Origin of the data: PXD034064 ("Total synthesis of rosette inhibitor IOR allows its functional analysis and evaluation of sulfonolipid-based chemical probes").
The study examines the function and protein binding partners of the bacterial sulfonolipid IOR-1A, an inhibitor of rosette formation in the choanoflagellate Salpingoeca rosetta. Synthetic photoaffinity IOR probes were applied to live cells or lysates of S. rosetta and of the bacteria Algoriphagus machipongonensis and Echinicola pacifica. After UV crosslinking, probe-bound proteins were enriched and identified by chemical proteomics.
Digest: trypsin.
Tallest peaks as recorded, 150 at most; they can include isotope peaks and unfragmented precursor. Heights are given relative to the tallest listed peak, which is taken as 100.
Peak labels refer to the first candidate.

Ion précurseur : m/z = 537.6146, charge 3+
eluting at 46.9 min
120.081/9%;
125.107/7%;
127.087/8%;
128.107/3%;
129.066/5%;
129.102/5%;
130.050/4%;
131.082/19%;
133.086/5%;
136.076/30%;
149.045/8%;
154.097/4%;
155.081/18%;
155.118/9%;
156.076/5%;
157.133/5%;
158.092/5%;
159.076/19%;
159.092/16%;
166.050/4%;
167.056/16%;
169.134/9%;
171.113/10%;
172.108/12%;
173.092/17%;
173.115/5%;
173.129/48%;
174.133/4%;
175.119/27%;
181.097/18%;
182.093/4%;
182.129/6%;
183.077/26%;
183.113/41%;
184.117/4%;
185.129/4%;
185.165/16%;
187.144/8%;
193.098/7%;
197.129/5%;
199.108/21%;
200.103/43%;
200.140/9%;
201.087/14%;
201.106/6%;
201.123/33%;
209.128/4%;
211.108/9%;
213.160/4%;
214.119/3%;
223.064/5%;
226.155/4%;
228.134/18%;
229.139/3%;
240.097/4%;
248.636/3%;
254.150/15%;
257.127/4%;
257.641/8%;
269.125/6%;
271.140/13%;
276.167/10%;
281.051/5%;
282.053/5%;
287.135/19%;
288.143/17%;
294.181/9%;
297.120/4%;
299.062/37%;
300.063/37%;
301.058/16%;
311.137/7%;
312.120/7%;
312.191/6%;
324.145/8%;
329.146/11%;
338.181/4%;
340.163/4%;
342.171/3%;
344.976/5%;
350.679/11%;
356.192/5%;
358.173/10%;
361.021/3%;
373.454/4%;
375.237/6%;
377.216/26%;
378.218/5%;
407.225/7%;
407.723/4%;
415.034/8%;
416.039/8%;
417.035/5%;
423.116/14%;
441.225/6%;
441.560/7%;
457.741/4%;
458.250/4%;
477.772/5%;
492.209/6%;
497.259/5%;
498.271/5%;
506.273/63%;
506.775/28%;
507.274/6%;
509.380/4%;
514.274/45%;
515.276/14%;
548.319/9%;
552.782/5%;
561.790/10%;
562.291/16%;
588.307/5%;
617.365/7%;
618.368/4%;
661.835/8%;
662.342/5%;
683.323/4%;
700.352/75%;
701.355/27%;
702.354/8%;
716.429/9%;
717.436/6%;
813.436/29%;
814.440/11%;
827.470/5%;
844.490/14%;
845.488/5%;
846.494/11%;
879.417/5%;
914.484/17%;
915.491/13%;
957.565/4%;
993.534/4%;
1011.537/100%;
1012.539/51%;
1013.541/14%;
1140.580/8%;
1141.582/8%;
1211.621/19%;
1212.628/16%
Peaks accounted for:
ion	m/z
y1 +R	175.119
y2 +T	276.167
y3 +T	377.216
y4 +H	514.274
y4(2+)	257.641
y5 +W	700.352
y5(2+)	350.679
y6 +I	813.436
y6(2+)	407.225
y7 +T	914.484
y8 +P	1011.537
y8(2+)	506.273
y9 +E	1140.580
y10 +A	1211.621
b2 +LS	201.123
y1-NH3	158.092
y4-H2O(2+)	248.636
y5-NH3	683.323
y5-NH3(2+)	342.171
y8-H2O	993.534
y9-H2O(2+)	561.790
y11-NH3(2+)	661.835
b2-H2O	183.113
b3-H2O	254.150
a2	173.129
int. SA-CO	131.082
int. SA	159.076
int. PT-CO	171.113
int. AQ-CO	172.108
int. AE-CO	173.092
int. PT-H2O	181.097
int. AE-H2O	183.077
int. PT	199.108
int. AQ	200.103
int. AE	201.087
int. SAQ-H2O	269.125
int. AQA	271.140
int. SAQ	287.135
int. PTI-H2O	294.181
int. QAE-H2O	311.137
int. PTI	312.191
int. WH	324.145
int. QAE	329.146
int. HTT	340.163
int. SAQA	358.173
int. PTIW	498.271
imm. W	159.092
a2 13C	174.133
b2-H2O 13C	184.117
int. AQ 13C	201.106
y3 13C	378.218
y6(2+) 13C	407.723
y8(2+) 13C	506.775
y8(2+) 13C2	507.274
y4 13C	515.276
y11-NH3(2+) 13C	662.342
y5 13C	701.355
y5 13C2	702.354
y6 13C	814.440
y7 13C	915.491
y8 13C	1012.539
y8 13C2	1013.541
y9 13C	1141.582
y10 13C	1212.628
Match: LSAQAEPTIWHTTR, probability 0.99
Modifications: none; Chemical formula: C71H111N21O22; Theoretical neutral mass: 1609.8213 Da; Explained intensity: 65%; Cleavages seen: 11 of 13; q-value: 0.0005; Neutral mass: 1609.822 Da; Residues the ladder does not order: L1-S2, A3-Q4